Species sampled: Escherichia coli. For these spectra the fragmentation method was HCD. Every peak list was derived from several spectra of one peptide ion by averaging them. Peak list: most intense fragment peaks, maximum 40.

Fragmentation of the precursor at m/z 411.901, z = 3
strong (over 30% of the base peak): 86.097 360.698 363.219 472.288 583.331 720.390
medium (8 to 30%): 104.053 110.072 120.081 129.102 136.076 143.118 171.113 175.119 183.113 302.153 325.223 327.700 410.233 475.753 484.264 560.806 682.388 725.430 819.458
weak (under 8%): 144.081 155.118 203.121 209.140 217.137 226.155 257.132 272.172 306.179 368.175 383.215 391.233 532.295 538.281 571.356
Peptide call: LGLMVHVTAHR
Confidence: 99%
Competing matches: none
Elemental formula: C54H92N18O13S
Protein match: dCTP deaminase (dcd, P28248)
Position in protein: 116-126
Order not fixed by the main ion series: A9-H10
Fragment matches: immonium L/I = 86.097, immonium M = 104.053, immonium H = 110.072, a2 = 143.118, b2 = 171.113, y1 = 175.119, int. GLM = 302.153, y6 2+ = 360.698, int. MVH = 368.175, y3 = 383.215, y7 2+ = 410.233, y8 2+ = 475.753, y4 = 484.264, y9 2+ = 532.295, y10 2+ = 560.806, y5 = 583.331, y6 = 720.390, y7 = 819.458